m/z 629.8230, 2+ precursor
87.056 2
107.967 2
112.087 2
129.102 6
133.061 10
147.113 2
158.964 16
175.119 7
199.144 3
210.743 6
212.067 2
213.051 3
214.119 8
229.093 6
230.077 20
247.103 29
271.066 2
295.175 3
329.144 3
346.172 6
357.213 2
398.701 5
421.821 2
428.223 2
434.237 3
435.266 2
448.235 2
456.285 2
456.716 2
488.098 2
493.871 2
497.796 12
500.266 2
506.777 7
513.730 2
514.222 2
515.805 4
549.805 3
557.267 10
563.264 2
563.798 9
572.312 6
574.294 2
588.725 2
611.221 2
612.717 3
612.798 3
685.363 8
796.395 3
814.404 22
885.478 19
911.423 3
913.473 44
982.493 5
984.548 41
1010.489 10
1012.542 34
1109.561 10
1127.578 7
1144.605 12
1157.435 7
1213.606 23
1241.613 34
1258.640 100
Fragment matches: y(1) +N 133.061, y(2) +N 247.103, y(3) +V 346.172, y(10)²⁺ 572.312, b(4) 428.223, b(5) +E 557.267, b(6) +K 685.363, b(7) +E 814.404, b(8) +V 913.473, b(9) +V 1012.542, b(9)²⁺ 506.777, b(10)²⁺ +N 563.798, y(2)-H2O 229.093, y(2)-NH3 230.077, y(3)-NH3 329.144, b(7)-H2O 796.395, b(7)-H2O²⁺ 398.701, b(8)-H2O²⁺ 448.235, b(10)-NH3 1109.561, a(8) 885.478, a(9) 984.548, precursor 1258.640, internal VEK 357.213, internal KEVV 456.285, Imm-N 87.056, Imm-R-NH3 112.087
Peptide: DGRVEKEVVNN
ID confidence: confident
Alternative assignments: none
Modifications: none; Chemical formula: C51H87N17O20; Monoisotopic mass: 1257.6313 Da; Share of listed intensity explained: 65%; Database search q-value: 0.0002; From protein: ABC efflux transporter, ATP-binding protein (NVIE_028580, A0A060HVQ3); Position in protein: 237-247

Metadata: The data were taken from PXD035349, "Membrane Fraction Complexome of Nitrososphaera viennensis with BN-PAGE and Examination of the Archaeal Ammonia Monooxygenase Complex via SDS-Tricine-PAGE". Sample origin: Nitrososphaera viennensis EN76. Membrane fractions were isolated by ultracentrifugation, solubilised with DDM and separated by 3-12% BN-PAGE or 15% SDS-Tricine-PAGE. Gel bands were reduced, alkylated and digested with trypsin, chymotrypsin or GluC, then desalted on C18 StageTips. Analysis by nanoLC-MS/MS on a Q Exactive HF-X with HCD. Experimental condition: strain: EN76; material: membrane fraction; medium: freshwater medium with ammonium chloride and pyruvate; setting: continuous bioreactor culture; extract: n-dodecyl-beta-D-maltoside solubilised membrane proteins, gel bands. Protease used: trypsin. Peaks come from MaxQuant's processed lists, in which most multiply charged fragments are given as 1+.